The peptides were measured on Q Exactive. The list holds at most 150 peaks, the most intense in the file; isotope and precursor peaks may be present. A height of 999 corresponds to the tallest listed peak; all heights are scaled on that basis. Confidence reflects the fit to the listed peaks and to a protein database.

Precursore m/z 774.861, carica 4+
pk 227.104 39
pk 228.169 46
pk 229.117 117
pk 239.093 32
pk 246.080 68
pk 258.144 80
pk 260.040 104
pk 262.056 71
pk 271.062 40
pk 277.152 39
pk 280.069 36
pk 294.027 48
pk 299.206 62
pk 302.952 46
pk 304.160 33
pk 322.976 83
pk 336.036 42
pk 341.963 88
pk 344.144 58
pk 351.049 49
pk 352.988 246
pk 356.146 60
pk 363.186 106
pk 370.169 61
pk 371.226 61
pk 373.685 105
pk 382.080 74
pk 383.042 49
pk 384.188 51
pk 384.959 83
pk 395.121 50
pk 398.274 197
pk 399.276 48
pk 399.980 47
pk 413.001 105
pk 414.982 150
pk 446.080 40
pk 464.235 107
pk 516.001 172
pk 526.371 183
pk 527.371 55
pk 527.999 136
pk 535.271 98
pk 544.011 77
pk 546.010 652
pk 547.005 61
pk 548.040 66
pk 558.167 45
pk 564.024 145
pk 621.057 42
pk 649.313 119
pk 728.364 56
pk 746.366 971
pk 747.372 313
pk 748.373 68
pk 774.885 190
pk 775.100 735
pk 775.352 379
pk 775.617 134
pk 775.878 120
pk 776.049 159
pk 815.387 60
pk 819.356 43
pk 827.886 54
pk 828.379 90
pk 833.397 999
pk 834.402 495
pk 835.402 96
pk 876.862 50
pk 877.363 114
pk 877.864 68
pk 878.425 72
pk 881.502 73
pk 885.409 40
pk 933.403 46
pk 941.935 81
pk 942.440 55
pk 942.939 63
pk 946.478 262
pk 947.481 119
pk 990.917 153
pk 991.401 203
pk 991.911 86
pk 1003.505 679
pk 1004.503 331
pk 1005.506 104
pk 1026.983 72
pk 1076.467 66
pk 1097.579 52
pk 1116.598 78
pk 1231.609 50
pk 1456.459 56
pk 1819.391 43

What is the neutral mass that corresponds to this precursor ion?
3095.415 Da, calculated as (m/z − 1.00728) × 4.

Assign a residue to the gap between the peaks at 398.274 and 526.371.
The difference is 128.097, which corresponds to lysine (K), residue mass 128.095.

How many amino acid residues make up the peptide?
The peptide is 28 residues long.

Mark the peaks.
internal-PE 227.104, internal-VK 228.169, internal-DL 229.117, y2-H2O 258.144, b3 299.206, internal-DDL 344.144, internal-PEE 356.146, y3 363.186, internal-SPNA 370.169, internal-LGIS 371.226, y7++ 373.685, internal-PNAT 384.188, b4 398.274, b4 13C 399.276, y4 464.235, b5 526.371, b5 13C 527.371, y5 535.271, y6 649.313, y7-H2O 728.364, y7 746.366, y7 13C 747.372, y7 13C2 748.373, y8-H2O 815.387, b14++ 819.356, y8 833.397, y8 13C 834.402, y8 13C2 835.402, b15++ 876.862, b8 881.502, b16++ 933.403, b17-H3PO4++ 941.935, b17-H3PO4++ 13C 942.440, b17-H3PO4++ 13C2 942.939, y9 946.478, y9 13C 947.481, b17++ 990.917, y10 1003.505, y10 13C 1004.503, y10 13C2 1005.506, b19-H3PO4++ 1026.983, b10 1097.579, y11 1116.598, y12 1231.609

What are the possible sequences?
KGIVKPEESET(ph)DEDDLDLGISPNATSEK
ID confidence: probable, 90%
Could also be: KGIVKPEES(ph)ETDEDDLDLGISPNATSEK [unlikely, 10%]
These differ only in where the modification sits.

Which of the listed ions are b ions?
b3, b4, b5, b8, b10, b14, b15, b16 and b17.

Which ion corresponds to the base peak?
That's y8 at m/z 833.397, in other words the last 8 residues (SPNATSEK), charge 1+.